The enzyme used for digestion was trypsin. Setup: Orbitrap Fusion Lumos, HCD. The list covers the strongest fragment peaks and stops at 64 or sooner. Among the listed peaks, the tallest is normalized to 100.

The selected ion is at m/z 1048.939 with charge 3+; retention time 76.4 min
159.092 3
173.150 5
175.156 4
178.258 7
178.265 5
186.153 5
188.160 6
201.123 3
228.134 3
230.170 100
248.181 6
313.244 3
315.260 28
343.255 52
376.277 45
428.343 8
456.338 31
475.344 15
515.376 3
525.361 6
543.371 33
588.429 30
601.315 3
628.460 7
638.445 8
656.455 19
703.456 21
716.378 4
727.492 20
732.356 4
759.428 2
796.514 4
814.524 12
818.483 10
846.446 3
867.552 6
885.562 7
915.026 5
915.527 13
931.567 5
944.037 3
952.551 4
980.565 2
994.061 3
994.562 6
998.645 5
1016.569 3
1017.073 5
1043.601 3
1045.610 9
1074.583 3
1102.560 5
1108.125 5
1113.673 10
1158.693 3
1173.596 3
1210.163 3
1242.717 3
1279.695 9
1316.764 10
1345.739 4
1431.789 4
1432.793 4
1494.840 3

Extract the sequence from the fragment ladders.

The uncharged mass of the precursor at m/z 1048.939 (3+) is 3143.795 Da.

Here is the y series, read from the C-terminus and starting from water plus a proton (19.018):
y1 376.277: +357.259 = K(+229.16)
y2 475.344: +99.067 = V
y3 588.429: +113.085 = L/I
y4 703.456: +115.027 = D
y5 818.483: +115.027 = D
y6 931.567: +113.084 = L/I
y7 1045.610: +114.043 = N
y8 1158.693: +113.083 = L/I
y10 1316.764: +158.071 = a gap (could be A + S, or G + T, in either order)
y11 1431.789: +115.025 = D
Step from the final y ion to the whole peptide (MH+): 1713.01 = a stretch of undetermined residues

b series, read from the N-terminus, starting from a proton (1.007):
b1 343.255: +342.248 = L/I with the terminal +229.16
b2 456.338: +113.083 = L/I
b3 543.371: +87.033 = S
b4 656.455: +113.084 = L/I
b5 727.492: +71.037 = A
b6 814.524: +87.032 = S
b7 885.562: +71.038 = A
b8 998.645: +113.083 = L/I
b9 1113.673: +115.028 = D
b10 1242.717: +129.044 = E

Between the cleavages of b 1242.717 and y 1431.789, by the precursor mass: 471.30 = a gap (could be K(+229.16) + N, in either order)

These singly charged ions give only part of the sequence: (tmt)-LLSLASALDE[gap 471.30]D[gap 158.071]LNLDDLVK(tmt). Leu and Ile weigh the same, so both are written L.

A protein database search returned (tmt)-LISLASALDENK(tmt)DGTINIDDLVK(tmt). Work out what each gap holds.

The gap of 471.30 is NK(tmt), calculated 471.301.
The gap of 158.071 is GT, calculated 158.069.
The whole peptide comes to 3143.790 Da, against 3143.795 measured.

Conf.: near certain
Assigned peaks: y1 (376.277), y2 (475.344), y3 (588.429), y4 (703.456), y5 (818.483), y6 (931.567), y7 (1045.610), y8 (1158.693), y10 (1316.764), y11 (1431.789), y14++ (1016.569), b1 (343.255), b2 (456.338), b3 (543.371), b4 (656.455), b5 (727.492), b6 (814.524), b7 (885.562), b8 (998.645), b9 (1113.673), b10 (1242.717), b13++ (915.026), b15++ (994.061), b3-H2O (525.361), b4-H2O (638.445), b6-H2O (796.514), b7-H2O (867.552), a1 (315.260), a2 (428.343), a3 (515.376), a4 (628.460), int IS (201.123), int IN (228.134), int DENK(tmt) (716.378), intact tag (230.170), b15++ iso1 (994.562), y14++ iso1 (1017.073), y11 iso1 (1432.793)